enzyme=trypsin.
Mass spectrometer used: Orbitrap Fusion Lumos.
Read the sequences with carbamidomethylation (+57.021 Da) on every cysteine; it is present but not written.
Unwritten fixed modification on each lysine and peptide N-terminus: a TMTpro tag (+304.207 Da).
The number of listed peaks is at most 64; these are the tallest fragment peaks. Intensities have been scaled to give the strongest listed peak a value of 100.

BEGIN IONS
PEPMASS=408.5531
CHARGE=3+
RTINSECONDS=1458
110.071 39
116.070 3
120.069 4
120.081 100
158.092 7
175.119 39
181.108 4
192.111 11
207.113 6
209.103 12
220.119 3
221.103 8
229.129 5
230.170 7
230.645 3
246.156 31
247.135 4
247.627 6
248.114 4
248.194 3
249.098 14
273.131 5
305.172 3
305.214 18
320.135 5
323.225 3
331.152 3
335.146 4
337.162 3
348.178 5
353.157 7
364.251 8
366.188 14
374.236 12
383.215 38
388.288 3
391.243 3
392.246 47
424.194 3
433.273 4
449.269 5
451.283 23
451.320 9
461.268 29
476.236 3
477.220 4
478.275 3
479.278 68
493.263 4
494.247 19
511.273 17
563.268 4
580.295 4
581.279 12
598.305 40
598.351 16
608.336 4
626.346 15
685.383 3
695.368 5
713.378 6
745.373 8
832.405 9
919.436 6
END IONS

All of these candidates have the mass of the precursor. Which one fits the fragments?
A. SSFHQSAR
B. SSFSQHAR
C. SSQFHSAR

Chosen: B (SSFSQHAR).

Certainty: 99%
Interpreted peaks:
ion	m/z
y1+	175.119
y2+	246.156
y3+	383.215
y3++	192.111
y4+	511.273
y5+	598.305
y6+	745.373
y7+	832.405
b1+	392.246
b2+	479.278
b3+	626.346
b4+	713.378
y1-NH3+	158.092
y2-NH3+	229.129
y3-NH3+	366.188
y4-H2O+	493.263
y4-NH3+	494.247
y4-NH3++	247.627
y5-H2O+	580.295
y5-NH3+	581.279
b2-H2O+	461.268
b3-H2O+	608.336
b4-H2O+	695.368
a1+	364.251
a2+	451.283
a3+	598.351
a4+	685.383
HA-CO internal	181.108
HA internal	209.103
SQH-H2O internal	335.146
QHA internal	337.162
SQH internal	353.157
SQHA internal	424.194
immonium H	110.071
immonium F	120.081
cleaved tag	305.214